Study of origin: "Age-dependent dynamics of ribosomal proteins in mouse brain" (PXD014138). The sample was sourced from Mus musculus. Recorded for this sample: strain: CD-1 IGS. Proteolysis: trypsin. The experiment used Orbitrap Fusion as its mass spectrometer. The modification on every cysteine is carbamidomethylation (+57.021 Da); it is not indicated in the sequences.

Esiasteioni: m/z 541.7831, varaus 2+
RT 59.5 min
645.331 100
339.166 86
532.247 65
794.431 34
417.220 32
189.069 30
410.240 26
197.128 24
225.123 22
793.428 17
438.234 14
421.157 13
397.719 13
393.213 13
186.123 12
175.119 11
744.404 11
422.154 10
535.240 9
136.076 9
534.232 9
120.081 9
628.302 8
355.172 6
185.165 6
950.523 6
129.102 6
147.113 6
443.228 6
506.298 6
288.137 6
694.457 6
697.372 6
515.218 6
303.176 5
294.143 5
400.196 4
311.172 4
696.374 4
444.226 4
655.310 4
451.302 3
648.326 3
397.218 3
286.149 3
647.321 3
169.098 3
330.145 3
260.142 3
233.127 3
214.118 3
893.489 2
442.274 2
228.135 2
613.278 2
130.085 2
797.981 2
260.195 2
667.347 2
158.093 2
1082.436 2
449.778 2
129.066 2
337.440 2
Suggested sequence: (pyro)-QLNVIDNQR
Certainty: 0.99
Mods: cyclisation to pyroglutamate on the N-terminus
Elemental formula: C45H75N15O16
Calculated monoisotopic mass: 1081.5516 Da
Precursor mass error: +0.0 ppm
Cleavages seen: 7 of 8
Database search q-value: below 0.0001
Protein: Rap guanine nucleotide exchange factor 4 (Rapgef4, Q9EQZ6)
Measured neutral mass: 1081.552 Da
Order taken from the database: Q1-L2
Peak identities:
158.093	y1-NH3
175.119	y1
186.123	int(NV-CO)
197.128	a2
214.118	int(NV)
225.123	b2
228.135	int(LN)
286.149	y2-NH3
303.176	y2
311.172	a3
339.166	b3
400.196	y3-NH3
410.240	a4
417.220	y3
438.234	b4
515.218	y4-NH3
532.247	y4
628.302	y5-NH3
645.331	y5
744.404	y6